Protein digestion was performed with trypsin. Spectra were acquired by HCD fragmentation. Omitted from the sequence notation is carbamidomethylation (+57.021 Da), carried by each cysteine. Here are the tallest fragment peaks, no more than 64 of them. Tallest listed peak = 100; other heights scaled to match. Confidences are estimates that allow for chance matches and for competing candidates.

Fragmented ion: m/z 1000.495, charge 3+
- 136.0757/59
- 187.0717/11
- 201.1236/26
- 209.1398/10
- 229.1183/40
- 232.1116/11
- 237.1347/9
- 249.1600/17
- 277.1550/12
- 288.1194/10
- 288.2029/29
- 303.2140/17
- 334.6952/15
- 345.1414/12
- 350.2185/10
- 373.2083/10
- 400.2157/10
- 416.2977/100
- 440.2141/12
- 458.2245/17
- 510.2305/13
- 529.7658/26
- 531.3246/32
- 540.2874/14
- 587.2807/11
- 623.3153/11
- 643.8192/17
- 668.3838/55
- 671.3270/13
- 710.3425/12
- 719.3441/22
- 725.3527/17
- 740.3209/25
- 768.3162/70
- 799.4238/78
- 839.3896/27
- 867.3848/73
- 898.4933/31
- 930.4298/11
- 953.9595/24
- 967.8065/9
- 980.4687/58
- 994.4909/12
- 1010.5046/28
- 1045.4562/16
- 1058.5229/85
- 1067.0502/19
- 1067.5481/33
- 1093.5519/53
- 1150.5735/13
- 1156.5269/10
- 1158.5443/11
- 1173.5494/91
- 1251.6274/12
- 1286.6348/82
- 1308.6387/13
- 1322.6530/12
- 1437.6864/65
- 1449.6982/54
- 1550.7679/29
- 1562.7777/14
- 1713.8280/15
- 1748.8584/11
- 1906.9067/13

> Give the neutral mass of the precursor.
2998.463 Da, obtained as 3 × (m/z − 1.00728).

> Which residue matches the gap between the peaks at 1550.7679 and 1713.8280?
The interval measures 163.0601 and matches tyrosine (Y), residue mass 163.0633.

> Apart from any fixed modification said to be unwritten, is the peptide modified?
Negative.

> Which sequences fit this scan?
VEESGEHVILGTGELYLDCVMHDLRK
Confidence: 99%

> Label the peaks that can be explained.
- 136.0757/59 [imm(Y)]
- 187.0717/11 [internal GE]
- 201.1236/26 [a2]
- 209.1398/10 [internal HV-CO]
- 229.1183/40 [b2]
- 232.1116/11 [unassigned]
- 237.1347/9 [internal HV]
- 249.1600/17 [internal LY-CO]
- 277.1550/12 [internal LY]
- 288.1194/10 [internal TGE]
- 288.2029/29 [unassigned]
- 303.2140/17 [y2]
- 334.6952/15 [y5++]
- 345.1414/12 [internal GTGE]
- 350.2185/10 [internal HVI]
- 373.2083/10 [unassigned]
- 400.2157/10 [y6++]
- 416.2977/100 [y3]
- 440.2141/12 [unassigned]
- 458.2245/17 [unassigned]
- 510.2305/13 [unassigned]
- 529.7658/26 [y8++]
- 531.3246/32 [y4]
- 540.2874/14 [unassigned]
- 587.2807/11 [y9++]
- 623.3153/11 [unassigned]
- 643.8192/17 [y10++]
- 668.3838/55 [y5]
- 671.3270/13 [unassigned]
- 710.3425/12 [b14-H2O++]
- 719.3441/22 [b14++]
- 725.3527/17 [y11++]
- 740.3209/25 [a7]
- 768.3162/70 [b7]
- 799.4238/78 [y6]
- 839.3896/27 [a8]
- 867.3848/73 [b8]
- 898.4933/31 [y7]
- 930.4298/11 [unassigned]
- 953.9595/24 [y16++]
- 967.8065/9 [unassigned]
- 980.4687/58 [b9]
- 994.4909/12 [p-H2O+++]
- 1010.5046/28 [y17++]
- 1045.4562/16 [unassigned]
- 1058.5229/85 [y8]
- 1067.0502/19 [y18++]
- 1067.5481/33 [y18++ iso1]
- 1093.5519/53 [b10]
- 1150.5735/13 [b11]
- 1156.5269/10 [y9-NH3]
- 1158.5443/11 [unassigned]
- 1173.5494/91 [y9]
- 1251.6274/12 [b12]
- 1286.6348/82 [y10]
- 1308.6387/13 [b13]
- 1322.6530/12 [unassigned]
- 1437.6864/65 [b14]
- 1449.6982/54 [y11]
- 1550.7679/29 [b15]
- 1562.7777/14 [y12]
- 1713.8280/15 [b16]
- 1748.8584/11 [y14]
- 1906.9067/13 [y16]

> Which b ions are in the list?
b2, b7, b8, b9, b10, b11, b12, b13, b14, b15 and b16.

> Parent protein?
116 kDa U5 small nuclear ribonucleoprotein component (EFTUD2, Q15029), residues 621 to 646.